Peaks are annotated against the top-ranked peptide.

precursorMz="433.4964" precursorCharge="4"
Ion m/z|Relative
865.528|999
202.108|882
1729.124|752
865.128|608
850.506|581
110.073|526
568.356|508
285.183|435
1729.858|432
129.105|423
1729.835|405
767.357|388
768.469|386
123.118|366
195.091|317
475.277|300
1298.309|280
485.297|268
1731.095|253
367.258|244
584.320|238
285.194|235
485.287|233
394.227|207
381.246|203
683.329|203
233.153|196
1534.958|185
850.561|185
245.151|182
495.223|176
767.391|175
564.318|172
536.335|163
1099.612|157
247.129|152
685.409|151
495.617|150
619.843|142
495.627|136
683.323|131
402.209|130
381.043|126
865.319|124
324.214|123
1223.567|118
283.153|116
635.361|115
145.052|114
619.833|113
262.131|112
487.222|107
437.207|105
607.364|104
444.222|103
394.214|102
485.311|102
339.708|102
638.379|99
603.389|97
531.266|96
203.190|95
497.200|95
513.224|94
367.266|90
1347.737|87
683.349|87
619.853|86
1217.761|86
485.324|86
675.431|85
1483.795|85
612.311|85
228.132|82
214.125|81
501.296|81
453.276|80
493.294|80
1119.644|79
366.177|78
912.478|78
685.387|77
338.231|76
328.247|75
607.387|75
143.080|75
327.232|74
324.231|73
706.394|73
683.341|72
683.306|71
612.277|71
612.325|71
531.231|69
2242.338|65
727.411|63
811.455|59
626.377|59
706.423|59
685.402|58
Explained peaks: y2 +LD (247.129); y4 +EH (513.224); y5 +V (612.311); y6 +A (683.341); y8 +TK (912.478); y11^2 +AAL (584.320); y12^2 +A (619.843); b2 +HG (195.091); b4 +AK (394.214); b5 +V (493.294); b6 +A (564.318); b7 +A (635.361); b8 +A (706.394); b12 (1119.644); b15^3 +VEH (495.617); y3-18 (366.177); y4-18 (495.223); b5-18 (475.277); a7 (607.364); imm(H) (110.073)
Candidate peptides:
  HGAKVAAALTKAVEHLD | 0.99
Calculated monoisotopic mass: 1729.9475 Da
Mass error: +5.2 ppm
Explained intensity: 17%
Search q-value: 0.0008
Source protein: Hemoglobin subunit alpha (HBA, P01966)
Location: 59-75
Protein's organism: Bos taurus

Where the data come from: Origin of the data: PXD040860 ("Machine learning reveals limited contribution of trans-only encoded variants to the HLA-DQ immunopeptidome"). The sample was sourced from Homo sapiens. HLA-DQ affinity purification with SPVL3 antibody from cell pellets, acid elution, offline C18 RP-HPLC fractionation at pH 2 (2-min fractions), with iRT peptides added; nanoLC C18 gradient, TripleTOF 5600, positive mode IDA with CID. Sample conditions: run type: fraction series; strain: IHW09043; material: HLA-homozygous B lymphoblastoid cells; medium: RPMI with 15% fetal bovine serum and sodium pyruvate; extract: HLA-DQ-bound peptides (SPVL3 antibody affinity eluate); fraction: RP-HPLC fraction 22. Data were acquired on peptides that had not been treated with a protease. Which instrument? TripleTOF 5600.